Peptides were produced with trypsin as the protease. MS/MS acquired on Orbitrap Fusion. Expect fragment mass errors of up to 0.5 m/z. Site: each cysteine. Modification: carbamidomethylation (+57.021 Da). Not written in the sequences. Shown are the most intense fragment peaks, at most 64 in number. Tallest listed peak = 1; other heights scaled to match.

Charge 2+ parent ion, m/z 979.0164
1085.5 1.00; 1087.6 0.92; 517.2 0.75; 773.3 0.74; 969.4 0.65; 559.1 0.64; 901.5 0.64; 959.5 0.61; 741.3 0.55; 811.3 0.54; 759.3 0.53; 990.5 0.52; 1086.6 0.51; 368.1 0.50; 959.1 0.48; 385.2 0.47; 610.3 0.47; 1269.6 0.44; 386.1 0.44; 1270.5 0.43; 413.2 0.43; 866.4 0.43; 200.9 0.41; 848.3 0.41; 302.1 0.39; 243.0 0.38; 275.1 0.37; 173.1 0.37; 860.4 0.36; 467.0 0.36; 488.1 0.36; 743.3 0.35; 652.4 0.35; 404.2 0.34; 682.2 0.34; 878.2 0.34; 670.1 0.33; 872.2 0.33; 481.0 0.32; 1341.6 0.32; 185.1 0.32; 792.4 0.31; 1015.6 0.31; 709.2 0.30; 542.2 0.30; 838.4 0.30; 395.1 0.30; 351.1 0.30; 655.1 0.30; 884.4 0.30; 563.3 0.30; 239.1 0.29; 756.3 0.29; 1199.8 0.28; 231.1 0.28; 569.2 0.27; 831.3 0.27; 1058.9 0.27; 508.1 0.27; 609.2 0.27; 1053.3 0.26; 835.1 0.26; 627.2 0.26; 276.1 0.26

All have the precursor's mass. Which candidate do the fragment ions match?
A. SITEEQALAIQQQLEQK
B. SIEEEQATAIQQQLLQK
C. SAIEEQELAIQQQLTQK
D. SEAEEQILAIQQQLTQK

Answer: A (SITEEQALAIQQQLEQK). Matched b and y ions by option: 12 for A, 3 for B, 1 for C and 2 for D.

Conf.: 99%
Ions assigned:
y(9) 1085.5
y(4) 517.2
y(6) 773.3
y(7) 901.5
b(7)-H2O 741.3
b(7) 759.3
y(9) isotope 1086.6
y(11) 1269.6
y(11) isotope 1270.5
b(4)-H2O 413.2
b(2) 200.9
b(3) 302.1
y(2) 275.1
a(2) 173.1
y(3) 404.2
y(7)-NH3 884.4
y(6)-NH3 756.3
y(8)^2 508.1
y(5)-H2O 627.2